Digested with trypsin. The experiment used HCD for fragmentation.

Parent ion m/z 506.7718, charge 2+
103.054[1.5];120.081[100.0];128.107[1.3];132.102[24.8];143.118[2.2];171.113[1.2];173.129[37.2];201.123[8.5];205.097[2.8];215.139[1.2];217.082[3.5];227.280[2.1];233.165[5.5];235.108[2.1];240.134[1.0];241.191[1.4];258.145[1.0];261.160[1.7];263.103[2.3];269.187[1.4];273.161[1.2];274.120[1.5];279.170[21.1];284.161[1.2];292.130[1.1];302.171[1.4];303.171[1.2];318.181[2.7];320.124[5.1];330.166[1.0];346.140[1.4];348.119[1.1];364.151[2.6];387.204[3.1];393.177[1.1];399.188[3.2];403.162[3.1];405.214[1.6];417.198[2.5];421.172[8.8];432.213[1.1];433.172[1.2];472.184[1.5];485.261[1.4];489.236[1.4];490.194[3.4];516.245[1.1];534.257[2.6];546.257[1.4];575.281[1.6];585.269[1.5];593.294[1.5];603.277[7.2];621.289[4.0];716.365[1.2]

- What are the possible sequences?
  SITDFGIFI
Reliability: 0.99
Runners-up: none

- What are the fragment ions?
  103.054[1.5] unknown;120.081[100.0] immonium F;128.107[1.3] unknown;132.102[24.8] y1;143.118[2.2] GI-CO internal;171.113[1.2] GI internal;173.129[37.2] a2;201.123[8.5] b2;205.097[2.8] FG internal;215.139[1.2] IT internal;217.082[3.5] TD internal;227.280[2.1] unknown;233.165[5.5] unknown;235.108[2.1] DF-CO internal;240.134[1.0] unknown;241.191[1.4] unknown;258.145[1.0] unknown;261.160[1.7] y2-H2O;263.103[2.3] DF internal;269.187[1.4] unknown;273.161[1.2] unknown;274.120[1.5] unknown;279.170[21.1] y2;284.161[1.2] b3-H2O;292.130[1.1] unknown;302.171[1.4] b3;303.171[1.2] unknown;318.181[2.7] FGI internal;320.124[5.1] DFG internal;330.166[1.0] ITD internal;346.140[1.4] TDF-H2O internal;348.119[1.1] unknown;364.151[2.6] TDF internal;387.204[3.1] unknown;393.177[1.1] unknown;399.188[3.2] b4-H2O;403.162[3.1] unknown;405.214[1.6] unknown;417.198[2.5] b4;421.172[8.8] TDFG internal;432.213[1.1] unknown;433.172[1.2] unknown;472.184[1.5] unknown;485.261[1.4] unknown;489.236[1.4] unknown;490.194[3.4] unknown;516.245[1.1] unknown;534.257[2.6] unknown;546.257[1.4] b5-H2O;575.281[1.6] unknown;585.269[1.5] unknown;593.294[1.5] a6;603.277[7.2] b6-H2O;621.289[4.0] b6;716.365[1.2] b7-H2O

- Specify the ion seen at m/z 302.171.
  The peak at m/z 302.171 comes from b3, that is, the first 3 residues (SIT), charge 1+.